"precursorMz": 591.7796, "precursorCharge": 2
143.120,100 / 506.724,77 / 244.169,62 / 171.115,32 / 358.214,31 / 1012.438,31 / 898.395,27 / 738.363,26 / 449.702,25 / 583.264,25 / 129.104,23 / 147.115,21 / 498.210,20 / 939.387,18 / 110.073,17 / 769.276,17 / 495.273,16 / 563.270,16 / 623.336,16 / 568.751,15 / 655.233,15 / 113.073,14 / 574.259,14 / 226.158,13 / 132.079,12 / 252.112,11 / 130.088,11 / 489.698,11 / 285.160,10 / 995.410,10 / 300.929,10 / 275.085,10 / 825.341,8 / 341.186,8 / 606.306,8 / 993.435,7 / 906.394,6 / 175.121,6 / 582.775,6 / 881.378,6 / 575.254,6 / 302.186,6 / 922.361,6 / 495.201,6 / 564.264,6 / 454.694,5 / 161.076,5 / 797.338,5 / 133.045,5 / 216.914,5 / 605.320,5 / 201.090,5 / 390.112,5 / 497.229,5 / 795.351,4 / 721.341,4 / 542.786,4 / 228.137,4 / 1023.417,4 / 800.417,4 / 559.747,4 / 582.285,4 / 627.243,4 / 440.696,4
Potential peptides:
1. GLNC(cam)DQHNPK	confident
Chemical formula: C47H75N17O17S
Theoretical neutral mass: 1181.5248 Da
Mass error: +16.8 ppm
Bond coverage: 9 of 9
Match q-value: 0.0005
Organism: Brochothrix thermosphacta
Observed mass: 1181.545 Da
Termini: one end was not made by the enzyme
Assignments: 110.073 [H immonium], 129.104 [y1-H2O+], 130.088 [y1-NH3+], 133.045 [C(cam) immonium], 143.120 [a2+], 147.115 [y1+], 171.115 [b2+], 226.158 [y2-H2O+], 228.137 [internal LN], 244.169 [y2+], 252.112 [internal HN], 275.085 [internal NC(cam)], 285.160 [b3+], 341.186 [y3-NH3+], 358.214 [y3+], 390.112 [internal NC(cam)D], 440.696 [y7-H2O++], 449.702 [y7++], 495.201 [internal DQHN], 495.273 [y4+], 498.210 [y8-NH3++], 506.724 [y8++], 563.270 [y9++], 582.775 [precursor-H2O++], 583.264 [precursor-NH3++], 606.306 [y5-NH3+], 623.336 [y5+], 721.341 [y6-NH3+], 738.363 [y6+], 825.341 [b7+], 881.378 [y7-NH3+], 898.395 [y7+], 922.361 [b8-NH3+], 939.387 [b8+], 995.410 [y8-NH3+], 1012.438 [y8+]

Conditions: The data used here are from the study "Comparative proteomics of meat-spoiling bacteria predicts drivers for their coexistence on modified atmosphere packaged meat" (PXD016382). Conditions of this sample: material: bacterial cells; medium: meat simulation medium; time: exponential growth phase. The protein sample was treated with trypsin for digestion. Instrument used: Q Exactive HF-X. Fragmentation used: HCD.